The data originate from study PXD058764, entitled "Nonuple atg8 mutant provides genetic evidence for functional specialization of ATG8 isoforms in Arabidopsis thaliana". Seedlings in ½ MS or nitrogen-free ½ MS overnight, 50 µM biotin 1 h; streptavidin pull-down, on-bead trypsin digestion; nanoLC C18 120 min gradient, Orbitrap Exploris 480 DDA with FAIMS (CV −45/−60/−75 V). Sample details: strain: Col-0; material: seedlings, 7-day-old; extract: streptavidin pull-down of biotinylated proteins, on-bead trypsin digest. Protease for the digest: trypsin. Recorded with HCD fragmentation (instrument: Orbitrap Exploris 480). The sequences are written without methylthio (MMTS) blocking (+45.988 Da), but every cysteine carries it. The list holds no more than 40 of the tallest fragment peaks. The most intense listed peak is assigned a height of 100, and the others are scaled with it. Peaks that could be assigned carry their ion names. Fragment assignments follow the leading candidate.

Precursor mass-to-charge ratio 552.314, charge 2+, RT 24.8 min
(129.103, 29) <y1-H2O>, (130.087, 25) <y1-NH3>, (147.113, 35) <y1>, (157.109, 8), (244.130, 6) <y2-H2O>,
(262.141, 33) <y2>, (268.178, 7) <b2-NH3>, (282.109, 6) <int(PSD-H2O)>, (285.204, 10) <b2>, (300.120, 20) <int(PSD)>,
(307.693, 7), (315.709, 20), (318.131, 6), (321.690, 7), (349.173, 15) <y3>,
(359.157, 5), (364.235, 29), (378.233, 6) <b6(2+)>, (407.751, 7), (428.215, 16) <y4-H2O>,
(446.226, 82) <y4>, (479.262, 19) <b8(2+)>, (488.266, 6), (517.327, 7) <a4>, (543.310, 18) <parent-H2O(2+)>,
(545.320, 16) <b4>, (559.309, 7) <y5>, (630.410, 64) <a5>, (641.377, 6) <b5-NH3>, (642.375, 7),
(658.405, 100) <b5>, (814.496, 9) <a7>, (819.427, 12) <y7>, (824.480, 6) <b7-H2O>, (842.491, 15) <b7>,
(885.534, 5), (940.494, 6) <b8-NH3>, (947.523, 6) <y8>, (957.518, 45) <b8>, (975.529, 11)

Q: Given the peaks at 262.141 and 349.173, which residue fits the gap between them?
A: A gap of 87.032 fits serine (S), residue mass 87.032.

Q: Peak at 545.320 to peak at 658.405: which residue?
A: Here the gap is 113.085, a match for leucine or isoleucine (L/I) with its residue mass of 113.084.

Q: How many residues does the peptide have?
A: Number of residues: 9.

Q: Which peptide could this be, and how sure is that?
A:
  RKPYLPSDK, probability 0.99

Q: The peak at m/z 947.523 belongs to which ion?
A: m/z 947.523 is labelled y8, which refers to the last 8 residues (KPYLPSDK), charge 1+.

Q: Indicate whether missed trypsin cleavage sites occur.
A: 1 missed: after R1.

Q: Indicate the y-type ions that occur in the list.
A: y1, y2, y3, y4, y5, y7 and y8.

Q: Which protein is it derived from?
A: Autophagy-related protein 3 (ATG3, Q0WWQ1), residues 62 to 70; it is shared, with other genes numbering 1.